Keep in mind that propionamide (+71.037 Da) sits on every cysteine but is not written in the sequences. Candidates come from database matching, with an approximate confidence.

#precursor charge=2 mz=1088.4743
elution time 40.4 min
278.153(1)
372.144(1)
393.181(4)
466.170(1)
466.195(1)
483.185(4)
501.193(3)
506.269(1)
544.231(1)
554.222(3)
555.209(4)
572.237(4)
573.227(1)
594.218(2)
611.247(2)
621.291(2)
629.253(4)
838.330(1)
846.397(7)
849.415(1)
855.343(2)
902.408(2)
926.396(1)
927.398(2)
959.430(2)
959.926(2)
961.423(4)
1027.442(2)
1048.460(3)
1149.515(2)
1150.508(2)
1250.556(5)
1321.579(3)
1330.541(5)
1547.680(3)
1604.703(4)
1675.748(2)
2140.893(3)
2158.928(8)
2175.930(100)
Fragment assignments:
  278.153 y2 +MK
  393.181 y3 +D
  506.269 y4 +L
  621.291 y5 +D
  846.397 y7 +PQ
  961.423 y8 +D
  1048.460 y9 +S
  1149.515 y10 +T
  1250.556 y11 +T
  1321.579 y12 +A
  1547.680 y14 +PE
  1604.703 y15 +G
  1675.748 y16 +A
  902.408 y17(2+) +Q
  959.430 y18(2+) +N
  501.193 b4
  572.237 b5 +A
  629.253 b6 +G
  855.343 b8 +PE
  926.396 b9 +A
  1027.442 b10 +T
  1330.541 b13 +TSD
  483.185 b4-H2O
  554.222 b5-H2O
  555.209 b5-NH3
  611.247 b6-H2O
  838.330 b8-NH3
  2175.930 precursor
  927.398 b9 isotope
  959.926 y18(2+) isotope
Putative IDs:
  EENQAGPEATTSDPQDLDMK, firm
Modifications: none
Molecular formula: C87H138N24O39S
Monoisotopic mass: 2174.9274 Da
Precursor error: +3.1 ppm
Intensity explained: 89%
Bonds covered: 15 of 19
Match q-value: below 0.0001
From protein: Paralemmin-1 (PALM, O75781)
Position in protein: 358-377
Organism: Homo sapiens
Observed mass: 2174.934 Da
Residues whose order the peaks leave open: P7-E8, P14-Q15, M19-K20

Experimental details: Derived from Homo sapiens. Conditions of this sample: material: cerebral cortex; clinical group: chronic traumatic encephalopathy; extract: sarkosyl-insoluble fraction. Digest: trypsin. MS/MS acquired on timsTOF Pro.